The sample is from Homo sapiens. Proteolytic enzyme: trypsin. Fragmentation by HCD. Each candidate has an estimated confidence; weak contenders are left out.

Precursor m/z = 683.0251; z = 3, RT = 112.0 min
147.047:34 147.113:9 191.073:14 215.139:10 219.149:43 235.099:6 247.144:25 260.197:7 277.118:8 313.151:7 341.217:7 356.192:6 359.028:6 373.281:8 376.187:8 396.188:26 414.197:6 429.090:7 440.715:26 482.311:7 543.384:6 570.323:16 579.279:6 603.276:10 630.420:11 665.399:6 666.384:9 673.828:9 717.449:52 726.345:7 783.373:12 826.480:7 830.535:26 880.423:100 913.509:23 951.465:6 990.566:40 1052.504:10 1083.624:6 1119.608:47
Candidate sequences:
1. ITLQNIPSQTAPGFTAEMK 0.99
Mods: none; Molecular formula: C90H147N23O29S; Monoisotopic mass: 2046.0456 Da; Precursor error: +3.9 ppm; Matched intensity: 37%; Backbone bonds with an ion: 9 of 18; From protein: Cytosolic carboxypeptidase 1 (AGTPBP1, Q9UPW5); Location: 537-555; Taxon: Homo sapiens; Precursor neutral mass: 2046.053 Da; Residues whose order the peaks leave open: I1-T2, L3-N5, I6-Q9, T15-M18
Annotated peaks: 147.113 is y1+ | 215.139 is b2+ | 313.151 is internal PSQ | 356.192 is internal LQN | 414.197 is internal PSQT | 440.715 is y8++ | 570.323 is b5+ | 579.279 is y5+ | 603.276 is internal PGFTAE | 665.399 is b6-H2O+ | 666.384 is b6-NH3+ | 673.828 is y13-H2O++ | 726.345 is y6+ | 783.373 is y7+ | 880.423 is y8+ | 951.465 is y9+ | 1052.504 is y10+